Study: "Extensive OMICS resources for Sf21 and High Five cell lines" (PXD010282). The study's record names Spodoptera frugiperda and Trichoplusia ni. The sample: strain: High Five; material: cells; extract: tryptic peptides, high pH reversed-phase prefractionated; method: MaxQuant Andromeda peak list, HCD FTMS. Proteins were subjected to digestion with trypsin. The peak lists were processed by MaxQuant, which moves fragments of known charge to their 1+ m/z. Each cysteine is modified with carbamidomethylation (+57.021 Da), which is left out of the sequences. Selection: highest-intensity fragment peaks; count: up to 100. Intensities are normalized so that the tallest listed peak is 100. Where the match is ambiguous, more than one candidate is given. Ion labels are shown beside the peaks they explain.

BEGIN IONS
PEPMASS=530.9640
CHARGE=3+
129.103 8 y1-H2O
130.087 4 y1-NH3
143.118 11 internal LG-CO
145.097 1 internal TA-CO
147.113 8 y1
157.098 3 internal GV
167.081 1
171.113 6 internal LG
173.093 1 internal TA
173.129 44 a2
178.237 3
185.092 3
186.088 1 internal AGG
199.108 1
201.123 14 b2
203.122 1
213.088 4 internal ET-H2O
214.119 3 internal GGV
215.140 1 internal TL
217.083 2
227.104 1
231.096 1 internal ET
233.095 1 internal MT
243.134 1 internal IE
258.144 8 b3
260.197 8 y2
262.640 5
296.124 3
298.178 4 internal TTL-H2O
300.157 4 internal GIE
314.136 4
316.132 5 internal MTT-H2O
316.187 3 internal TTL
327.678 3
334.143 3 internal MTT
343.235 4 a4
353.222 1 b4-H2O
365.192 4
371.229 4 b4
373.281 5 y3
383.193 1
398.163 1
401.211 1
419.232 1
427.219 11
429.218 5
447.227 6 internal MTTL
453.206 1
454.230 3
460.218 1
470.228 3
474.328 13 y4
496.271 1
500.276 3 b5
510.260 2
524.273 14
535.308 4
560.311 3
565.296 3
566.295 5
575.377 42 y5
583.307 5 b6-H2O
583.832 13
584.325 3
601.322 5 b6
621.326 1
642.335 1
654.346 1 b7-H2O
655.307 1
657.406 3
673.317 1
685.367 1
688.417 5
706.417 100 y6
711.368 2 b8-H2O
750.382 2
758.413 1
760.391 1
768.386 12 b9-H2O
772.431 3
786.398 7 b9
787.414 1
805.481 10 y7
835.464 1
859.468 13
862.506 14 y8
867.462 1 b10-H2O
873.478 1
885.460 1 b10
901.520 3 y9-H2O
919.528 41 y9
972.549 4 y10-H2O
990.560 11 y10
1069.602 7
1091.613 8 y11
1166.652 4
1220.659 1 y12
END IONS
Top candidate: SLGIETAGGVMTTLIK
Confidence in the match: almost certain
Modifications: none; Elemental formula: C69H123N17O23S; Theoretical neutral mass: 1589.8698 Da; Precursor mass error: +0.2 ppm; Explained intensity: 74%